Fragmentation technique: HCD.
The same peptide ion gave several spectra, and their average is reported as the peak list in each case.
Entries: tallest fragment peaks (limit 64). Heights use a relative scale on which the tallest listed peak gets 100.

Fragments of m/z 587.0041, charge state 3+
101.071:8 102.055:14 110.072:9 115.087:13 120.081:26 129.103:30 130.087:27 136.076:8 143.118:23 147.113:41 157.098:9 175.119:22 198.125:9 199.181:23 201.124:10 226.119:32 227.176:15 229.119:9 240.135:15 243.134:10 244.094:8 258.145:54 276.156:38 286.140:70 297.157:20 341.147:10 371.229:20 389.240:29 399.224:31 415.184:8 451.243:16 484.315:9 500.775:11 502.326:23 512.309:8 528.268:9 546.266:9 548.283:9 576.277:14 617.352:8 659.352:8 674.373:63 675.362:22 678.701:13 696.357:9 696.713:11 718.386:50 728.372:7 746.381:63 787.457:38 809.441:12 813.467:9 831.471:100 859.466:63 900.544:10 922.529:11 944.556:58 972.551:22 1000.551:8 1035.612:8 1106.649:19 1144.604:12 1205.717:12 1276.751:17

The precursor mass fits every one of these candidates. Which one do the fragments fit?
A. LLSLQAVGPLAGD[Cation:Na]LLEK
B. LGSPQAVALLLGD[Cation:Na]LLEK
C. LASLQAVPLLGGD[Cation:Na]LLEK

LGSPQAVALLLGD[Cation:Na]LLEK, choice B. b and y ions matched in the spectrum: 6 for A, 12 for B and 5 for C.

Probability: 99%
Assigned peaks: {"147.11": "y1 +K", "276.16": "y2 +E", "389.24": "y3 +L", "502.33": "y4 +L", "696.36": "y6 +GD[Cation:Na]", "809.44": "y7 +L", "922.53": "y8 +L", "1035.61": "y9 +L", "1106.65": "y10 +A", "1205.72": "y11 +V", "1276.75": "y12 +A", "258.15": "b3 +LGS", "129.10": "y1-18", "130.09": "y1-17", "371.23": "y3-18", "484.32": "y4-18", "240.14": "b3-18", "143.12": "a2", "297.16": "int(PQA)", "101.07": "Q immonium", "102.06": "E immonium"}